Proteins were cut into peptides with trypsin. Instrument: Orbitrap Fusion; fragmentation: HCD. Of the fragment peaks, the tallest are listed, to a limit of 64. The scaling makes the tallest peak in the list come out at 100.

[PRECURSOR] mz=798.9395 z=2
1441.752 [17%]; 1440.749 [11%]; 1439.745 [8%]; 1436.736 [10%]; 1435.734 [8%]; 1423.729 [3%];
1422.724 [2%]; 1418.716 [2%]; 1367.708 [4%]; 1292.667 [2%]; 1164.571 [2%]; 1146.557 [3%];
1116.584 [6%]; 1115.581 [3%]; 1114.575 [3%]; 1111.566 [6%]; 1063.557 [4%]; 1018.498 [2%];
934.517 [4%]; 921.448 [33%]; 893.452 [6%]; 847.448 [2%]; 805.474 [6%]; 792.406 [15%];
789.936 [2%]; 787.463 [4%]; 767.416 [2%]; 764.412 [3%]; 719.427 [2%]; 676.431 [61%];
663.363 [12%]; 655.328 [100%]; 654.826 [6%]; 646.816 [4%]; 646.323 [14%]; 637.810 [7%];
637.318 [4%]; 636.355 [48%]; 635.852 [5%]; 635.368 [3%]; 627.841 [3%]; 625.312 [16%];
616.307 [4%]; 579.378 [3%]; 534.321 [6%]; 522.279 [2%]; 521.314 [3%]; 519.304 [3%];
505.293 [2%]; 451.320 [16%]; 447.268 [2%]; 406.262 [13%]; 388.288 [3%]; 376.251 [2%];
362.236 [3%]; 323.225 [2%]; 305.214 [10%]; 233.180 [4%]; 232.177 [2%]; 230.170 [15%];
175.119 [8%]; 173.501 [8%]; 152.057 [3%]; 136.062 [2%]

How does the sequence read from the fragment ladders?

The precursor appears at m/z 798.9395 with charge 2+; its neutral mass is 1595.864 Da.

y ladder (C-terminus first), start = water + proton (19.018):
y1 451.320: +432.302 = K(+304.21)
y2 579.378: +128.058 = Q
y3 676.431: +97.053 = P
y4 805.474: +129.043 = E
y5 934.517: +129.043 = E
y6 1063.557: +129.040 = E
Gap between the last y ion and the whole peptide (MH+): 533.31 = a gap that could be Q + T, after taking off the terminal +304.21

From a start of one proton (1.007), the b ions read from the N-terminal end:
b1 406.262: +405.255 = T with the terminal +304.21
b2 534.321: +128.059 = Q
b3 663.363: +129.042 = E
b4 792.406: +129.043 = E
b5 921.448: +129.042 = E
b6 1018.498: +97.050 = P
b7 1146.557: +128.059 = Q
Going from the last b ion to the whole peptide (MH+ minus water): 432.30 = K(+304.21)

The spectrum matches [+304.2071]-TQEEEPQK[+304.2071], whose calculated mass is 1595.865 Da.

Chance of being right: 0.99
Interpreted peaks:
* 451.320 = y1
* 579.378 = y2
* 676.431 = y3
* 805.474 = y4
* 934.517 = y5
* 1063.557 = y6
* 406.262 = b1
* 534.321 = b2
* 663.363 = b3
* 792.406 = b4
* 921.448 = b5
* 1018.498 = b6
* 1146.557 = b7
* 787.463 = y4-H2O
* 635.368 = a3
* 764.412 = a4
* 893.452 = a5
* 789.936 = precursor-H2O++
* 305.214 = intact tag